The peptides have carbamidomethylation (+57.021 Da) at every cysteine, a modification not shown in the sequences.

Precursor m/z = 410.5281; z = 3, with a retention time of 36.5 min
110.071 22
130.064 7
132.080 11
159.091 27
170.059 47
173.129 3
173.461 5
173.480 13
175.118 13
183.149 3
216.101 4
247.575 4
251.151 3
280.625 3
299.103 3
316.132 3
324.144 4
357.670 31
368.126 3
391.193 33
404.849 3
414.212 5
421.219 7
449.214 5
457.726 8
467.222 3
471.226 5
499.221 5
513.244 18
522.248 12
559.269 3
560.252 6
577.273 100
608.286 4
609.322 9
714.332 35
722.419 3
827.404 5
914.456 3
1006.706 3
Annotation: 110.07 = imm. H, 159.09 = imm. W, 175.12 = y1, 251.15 = internal LH, 280.63 = y4-NH3²⁺, 316.13 = b2, 324.14 = internal HW, 357.67 = y5²⁺, 391.19 = y3, 404.85 = precursor-NH3³⁺, 414.21 = y6²⁺, 449.21 = y7-NH3²⁺, 457.73 = y7²⁺, 467.22 = internal ESLH, 513.24 = y8-H2O²⁺, 522.25 = y8²⁺, 559.27 = y4-H2O, 560.25 = y4-NH3, 577.27 = y4, 714.33 = y5, 827.40 = y6, 914.46 = y7
What it could be: {"WESLHWSER": "high"}
Molecular formula: C56H76N16O16
Bond coverage: 7 of 8
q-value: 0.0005
Protein: Multifunctional fusion protein (put2, B6K1X2)
Protein's organism: Schizosaccharomyces japonicus
Order not fixed by the main ion series: S7-E8

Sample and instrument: Species of origin: Schizosaccharomyces japonicus. The sample: material: vegetative cells; genotype: parental strain (untagged); treatment: no bait (parental control); extract: streptavidin enrichment of biotinylated proteins. Proteolytic enzyme: trypsin. Measured on Orbitrap Fusion (HCD).